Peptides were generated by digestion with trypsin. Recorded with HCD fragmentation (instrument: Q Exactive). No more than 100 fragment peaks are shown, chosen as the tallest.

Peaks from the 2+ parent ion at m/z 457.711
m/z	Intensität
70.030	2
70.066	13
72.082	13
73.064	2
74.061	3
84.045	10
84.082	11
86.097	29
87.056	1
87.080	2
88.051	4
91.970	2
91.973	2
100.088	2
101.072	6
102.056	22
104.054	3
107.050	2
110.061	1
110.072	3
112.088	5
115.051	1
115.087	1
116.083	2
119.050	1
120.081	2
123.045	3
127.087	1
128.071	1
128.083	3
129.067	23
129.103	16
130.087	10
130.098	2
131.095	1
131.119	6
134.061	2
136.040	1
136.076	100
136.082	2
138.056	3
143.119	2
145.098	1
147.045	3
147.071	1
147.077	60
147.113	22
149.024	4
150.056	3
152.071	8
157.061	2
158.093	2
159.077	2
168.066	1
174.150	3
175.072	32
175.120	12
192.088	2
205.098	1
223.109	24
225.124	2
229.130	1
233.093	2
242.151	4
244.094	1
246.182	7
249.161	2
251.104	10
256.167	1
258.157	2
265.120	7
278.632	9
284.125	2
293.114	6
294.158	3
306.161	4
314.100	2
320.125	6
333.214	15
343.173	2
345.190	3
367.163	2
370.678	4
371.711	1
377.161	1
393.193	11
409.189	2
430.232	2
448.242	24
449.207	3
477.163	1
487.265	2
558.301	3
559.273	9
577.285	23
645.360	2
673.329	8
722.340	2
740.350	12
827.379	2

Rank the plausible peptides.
{"SSPSYAM(+15.99)R": "95%"}

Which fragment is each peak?
70.066 P immonium | 104.054 M immonium | 112.088 R-NH3 immonium | 136.076 Y immonium | 147.077 a2 | 157.061 b2-H2O | 158.093 y1-NH3 | 175.072 b2 | 175.120 y1 | 258.157 y2-CH4SO | 278.632 y4++ | 370.678 y6++ | 393.193 y3 | 740.350 y6 | 827.379 y7

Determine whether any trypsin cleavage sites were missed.
None.

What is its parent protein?
Nesprin-2 (SYNE2, Q8WXH0), residues 3682 to 3689.